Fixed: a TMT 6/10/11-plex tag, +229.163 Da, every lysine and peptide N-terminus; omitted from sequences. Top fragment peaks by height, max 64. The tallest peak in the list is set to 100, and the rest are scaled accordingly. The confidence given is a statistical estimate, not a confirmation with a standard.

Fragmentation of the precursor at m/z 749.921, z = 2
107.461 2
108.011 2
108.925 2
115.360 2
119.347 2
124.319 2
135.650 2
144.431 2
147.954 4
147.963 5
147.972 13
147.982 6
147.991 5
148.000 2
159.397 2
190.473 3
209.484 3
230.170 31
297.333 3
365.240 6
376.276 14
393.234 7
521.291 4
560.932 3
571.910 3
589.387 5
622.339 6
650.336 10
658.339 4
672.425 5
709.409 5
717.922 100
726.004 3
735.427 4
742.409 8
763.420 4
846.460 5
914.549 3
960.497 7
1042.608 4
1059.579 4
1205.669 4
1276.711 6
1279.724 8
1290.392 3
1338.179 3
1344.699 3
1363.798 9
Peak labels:
230.170  cleaved tag
365.240  a1+
376.276  y1+
393.234  b1+
521.291  b2+
589.387  y3+
622.339  a3+
650.336  b3+
672.425  y4-CH4SO+
717.922  precursor-CH4SO++
735.427  a4+
763.420  b4+
846.460  b5-CH4SO+
914.549  y6-CH4SO+
960.497  b6-CH4SO+
1042.608  y7-CH4SO+
Peptide matches:
1) YQELM[Oxidation]NVK (confident, 99%)
Elemental formula: C61[13C]8H113N13[15N]2O19S; Observed mass: 1497.827 Da; Order taken from the database: N6-V7

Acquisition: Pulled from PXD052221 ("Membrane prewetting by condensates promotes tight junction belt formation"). The sample was taken from Canis lupus familiaris. Experimental condition: strain: MDCK-II. Enzyme: trypsin. What were the spectra measured on? Orbitrap Fusion Lumos.